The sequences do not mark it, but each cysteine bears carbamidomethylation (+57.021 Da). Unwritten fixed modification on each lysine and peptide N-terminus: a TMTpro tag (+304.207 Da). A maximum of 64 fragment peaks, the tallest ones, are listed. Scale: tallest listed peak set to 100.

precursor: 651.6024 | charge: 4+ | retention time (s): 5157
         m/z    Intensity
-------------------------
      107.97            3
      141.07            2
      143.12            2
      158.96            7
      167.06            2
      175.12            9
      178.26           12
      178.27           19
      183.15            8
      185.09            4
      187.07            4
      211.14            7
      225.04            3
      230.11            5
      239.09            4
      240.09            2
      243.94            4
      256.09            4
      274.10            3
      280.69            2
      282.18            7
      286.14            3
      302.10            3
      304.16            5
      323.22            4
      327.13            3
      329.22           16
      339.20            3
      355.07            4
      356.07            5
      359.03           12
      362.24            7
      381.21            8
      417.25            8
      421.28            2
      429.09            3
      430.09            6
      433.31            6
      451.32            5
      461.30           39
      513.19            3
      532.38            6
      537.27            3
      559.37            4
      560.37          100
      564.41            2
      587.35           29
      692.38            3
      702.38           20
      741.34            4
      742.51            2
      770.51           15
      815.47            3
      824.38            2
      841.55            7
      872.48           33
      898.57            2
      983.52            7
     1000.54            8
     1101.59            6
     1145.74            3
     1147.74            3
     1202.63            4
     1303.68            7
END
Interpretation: GVVPLAGTDGETTTQGLDGLLER
P(correct): 99%
PTMs: only the fixed ones; Chemical formula: C105[13C]7H188N28[15N]2O40; Error: +1.2 ppm; Share of listed intensity explained: 70%; Bond coverage: 17 of 22; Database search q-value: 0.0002; Source protein: Fructose-bisphosphate aldolase C (Aldoc, P05063); Location: 112-134; Organism: Mus musculus; Measured neutral mass: 2602.380 Da
Assigned peaks:
  175.12 y1
  304.16 y2
  417.25 y3
  587.35 y5
  702.38 y6
  815.47 y7
  872.48 y8
  1000.54 y9
  1101.59 y10
  1202.63 y11
  1303.68 y12
  362.24 b1
  461.30 b2
  560.37 b3
  770.51 b5
  841.55 b6
  898.57 b7
  983.52 y9-NH3
  433.31 a2
  532.38 a3
  742.51 a5
  183.15 int. PL-CO
  187.07 int. GE
  211.14 int. PL
  230.11 int. TQ
  256.09 int. GTD-H2O
  274.10 int. GTD
  282.18 int. PLA
  286.14 int. GLD
  302.10 int. DGE
  339.20 int. PLAG

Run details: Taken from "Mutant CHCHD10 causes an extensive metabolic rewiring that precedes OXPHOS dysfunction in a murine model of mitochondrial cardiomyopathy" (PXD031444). The sample was obtained from Mus musculus. Digestion of the proteins employed trypsin. Acquisition details: instrument Orbitrap Fusion Lumos, fragmentation HCD.